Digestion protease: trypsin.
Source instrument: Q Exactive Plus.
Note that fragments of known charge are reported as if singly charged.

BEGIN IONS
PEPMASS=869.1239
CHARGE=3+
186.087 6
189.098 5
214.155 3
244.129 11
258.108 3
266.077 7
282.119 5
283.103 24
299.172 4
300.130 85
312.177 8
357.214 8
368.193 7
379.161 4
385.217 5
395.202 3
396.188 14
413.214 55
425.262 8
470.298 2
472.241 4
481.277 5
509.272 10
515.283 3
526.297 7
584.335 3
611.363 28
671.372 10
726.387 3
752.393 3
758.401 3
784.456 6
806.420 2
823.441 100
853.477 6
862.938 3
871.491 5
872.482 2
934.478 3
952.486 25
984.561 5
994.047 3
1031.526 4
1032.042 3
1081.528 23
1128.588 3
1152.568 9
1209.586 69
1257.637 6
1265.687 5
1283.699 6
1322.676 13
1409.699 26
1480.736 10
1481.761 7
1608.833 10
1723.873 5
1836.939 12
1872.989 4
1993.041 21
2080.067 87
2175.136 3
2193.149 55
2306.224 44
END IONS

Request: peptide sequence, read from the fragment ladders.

The 3+ precursor ion, m/z 869.1239, has neutral mass 2604.350 Da.

Reading from the C-terminal end, the y series starts at water plus a proton (19.018):
y2 312.177: +293.159 = a gap that could be H + R
y3 425.262: +113.085 = L/I
y5 611.363: +186.101 = a gap that could be S + V
y6 726.387: +115.024 = D
y7 823.441: +97.054 = P
y8 952.486: +129.045 = E
y9 1081.528: +129.042 = E
y10 1152.568: +71.040 = A
y11 1209.586: +57.018 = G
y12 1322.676: +113.090 = L/I
y13 1409.699: +87.023 = S
y14 1480.736: +71.037 = A
y15 1608.833: +128.097 = K
y16 1723.873: +115.040 = D
y17 1836.939: +113.066 = L/I
y? 1993.041: +156.102 = a gap that could be R, or G + V
y? 2080.067: +87.026 = S
y? 2193.149: +113.082 = L/I
y? 2306.224: +113.075 = L/I
Remainder from the last y ion to MH+: 299.13 = an unread stretch

We read the b series from the N-terminus, starting from a proton (1.007):
b? 300.130: +299.123 = an unread stretch
b? 413.214: +113.084 = L/I
b? 526.297: +113.083 = L/I
b? 1283.699: +757.402 = an unread stretch

Partial sequence: <gap 299.123>LLS<gap 156.102>LDKASLGAEEPD<gap 186.101>L<gap 293.159>. Read L as L or I.

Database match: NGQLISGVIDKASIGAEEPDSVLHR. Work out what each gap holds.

The gap of 299.123 is NGQ, calculated 299.123.
The gap of 156.102 is GV, calculated 156.090.
The gap of 186.101 is SV, calculated 186.100.
The gap of 293.159 is HR, calculated 293.160.
Its calculated mass is 2604.351 Da, and the precursor gives 2604.350.

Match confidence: 99%
Annotation: [(823.441, "y7"), (2080.067, "y20"), (300.130, "b3"), (1209.586, "y11"), (413.214, "b4"), (2193.149, "y21"), (2306.224, "y22"), (611.363, "y5"), (1409.699, "y13"), (952.486, "y8"), (283.103, "b3-NH3"), (1081.528, "y9"), (1993.041, "y19"), (396.188, "b4-NH3"), (1322.676, "y12"), (1836.939, "y17"), (244.129, "internal-DK"), (1480.736, "y14"), (1608.833, "y15"), (509.272, "b5-NH3"), (1152.568, "y10"), (357.214, "internal-IDK"), (312.177, "y2"), (425.262, "y3"), (526.297, "b5"), (1283.699, "b13"), (186.087, "internal-GQ"), (1265.687, "b13-H2O"), (282.119, "b3-H2O"), (1723.873, "y16"), (385.217, "a4"), (1031.526, "y20-H2O++"), (299.172, "internal-GQL"), (752.393, "b8-NH3"), (726.387, "y6"), (2175.136, "y21-H2O"), (395.202, "b4-H2O"), (258.108, "internal-GAE"), (934.478, "y8-H2O"), (806.420, "y7-NH3")]